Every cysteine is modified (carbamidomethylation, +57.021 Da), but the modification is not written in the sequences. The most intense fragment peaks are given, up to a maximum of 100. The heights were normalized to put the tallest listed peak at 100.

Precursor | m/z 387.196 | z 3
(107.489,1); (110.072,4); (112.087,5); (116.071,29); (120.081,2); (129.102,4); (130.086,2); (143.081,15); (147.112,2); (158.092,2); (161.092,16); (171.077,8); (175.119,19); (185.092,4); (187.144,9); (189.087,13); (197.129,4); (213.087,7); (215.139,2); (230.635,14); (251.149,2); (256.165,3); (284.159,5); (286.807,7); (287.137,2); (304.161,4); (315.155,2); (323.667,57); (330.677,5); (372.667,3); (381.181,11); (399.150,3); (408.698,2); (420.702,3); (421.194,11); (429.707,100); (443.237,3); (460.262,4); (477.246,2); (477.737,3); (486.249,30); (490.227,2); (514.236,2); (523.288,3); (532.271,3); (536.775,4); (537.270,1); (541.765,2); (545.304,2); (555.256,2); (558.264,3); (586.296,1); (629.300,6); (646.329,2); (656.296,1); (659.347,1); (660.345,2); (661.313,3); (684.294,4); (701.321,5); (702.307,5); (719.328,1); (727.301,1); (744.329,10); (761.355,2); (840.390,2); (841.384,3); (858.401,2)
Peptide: STLPDADRER
Conf.: confident
PTMs: none; Molecular formula: C46H78N16O19; Calculated mass: 1158.5629 Da; Source protein: Alpha-actinin-4 (ACTN4, O43707); Organism: Homo sapiens; Residues whose order the peaks leave open: A6-D7
Ions assigned:
| m/z | ion |
|---|---|
| 112.09 | Imm-R-17 |
| 158.09 | y_1-17 |
| 161.09 | a_2 |
| 171.08 | b_2-18 |
| 175.12 | y_1 |
| 185.09 | internal PD-28 |
| 187.14 | internal TL-28 |
| 189.09 | b_2 |
| 197.13 | internal TL-18 |
| 213.09 | internal PD |
| 215.14 | internal TL |
| 230.64 | y_3(2+) |
| 284.16 | b_3-18 |
| 286.81 | y_7(3+) |
| 287.14 | y_2-17 |
| 304.16 | y_2 |
| 315.16 | y_5-17(2+) |
| 323.67 | y_5(2+) |
| 372.67 | y_6-17(2+) |
| 381.18 | y_6(2+) |
| 399.15 | internal PDAD |
| 420.70 | y_7-18(2+) |
| 421.19 | y_7-17(2+) |
| 429.71 | y_7(2+) |
| 443.24 | y_3-17 |
| 460.26 | y_3 |
| 477.25 | y_8-18(2+) |
| 477.74 | y_8-17(2+) |
| 486.25 | y_8(2+) |
| 536.78 | y_9(2+) |
| 555.26 | internal PDADR |
| 558.26 | y_4-17 |
| 629.30 | y_5-17 |
| 646.33 | y_5 |
| 684.29 | internal PDADRE |
| 744.33 | y_6-17 |
| 761.36 | y_6 |
| 840.39 | y_7-18 |
| 841.38 | y_7-17 |
| 858.40 | y_7 |

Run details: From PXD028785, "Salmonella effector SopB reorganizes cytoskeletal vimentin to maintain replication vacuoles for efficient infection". Sample organism: Homo sapiens. The sample: material: cell lysate; extract: anti-vimentin immunoprecipitation. The digestion used trypsin. How were the spectra acquired? On Q Exactive HF, using HCD.